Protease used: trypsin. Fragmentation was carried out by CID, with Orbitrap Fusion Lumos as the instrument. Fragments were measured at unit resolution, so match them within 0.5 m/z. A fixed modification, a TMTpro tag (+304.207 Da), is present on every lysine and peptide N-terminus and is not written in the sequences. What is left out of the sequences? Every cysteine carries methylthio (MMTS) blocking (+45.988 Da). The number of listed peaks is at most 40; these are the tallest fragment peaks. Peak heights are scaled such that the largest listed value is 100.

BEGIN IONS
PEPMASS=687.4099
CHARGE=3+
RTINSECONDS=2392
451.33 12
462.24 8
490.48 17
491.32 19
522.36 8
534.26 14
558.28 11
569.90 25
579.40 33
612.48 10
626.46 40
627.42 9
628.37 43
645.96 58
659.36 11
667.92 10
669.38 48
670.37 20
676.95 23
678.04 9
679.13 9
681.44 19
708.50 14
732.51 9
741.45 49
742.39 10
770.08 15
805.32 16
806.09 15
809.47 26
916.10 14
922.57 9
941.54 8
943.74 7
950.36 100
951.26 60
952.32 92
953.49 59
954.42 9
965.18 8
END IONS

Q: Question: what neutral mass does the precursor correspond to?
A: M = (m/z − 1.00728) × 3 = 2059.208 Da.

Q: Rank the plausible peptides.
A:
  GKEGSALTEGAK (prob. 99%)

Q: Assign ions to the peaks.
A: y1 at 451.33, y2 at 522.36, b5^2 at 534.26, y3 at 579.40, b7^2 at 626.46, b8-H2O^2 at 667.92, b8^2 at 676.95, precursor-H2O^3 at 681.44, y4 at 708.50, b9-H2O^2 at 732.51, b9^2 at 741.45, b10^2 at 770.08, b11^2 at 805.32, y5 at 809.47, y6 at 922.57

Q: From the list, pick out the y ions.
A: y1, y2, y3, y4, y5 and y6.

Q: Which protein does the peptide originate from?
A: Band 4.1-like protein 3 (EPB41L3, Q9Y2J2), residues 891 to 902.

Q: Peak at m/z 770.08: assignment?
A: m/z 770.08 corresponds to b10^2, i.e. the first 10 residues (GKEGSALTEG), charge 2+.

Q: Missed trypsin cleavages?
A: Missed sites: 1, after K2.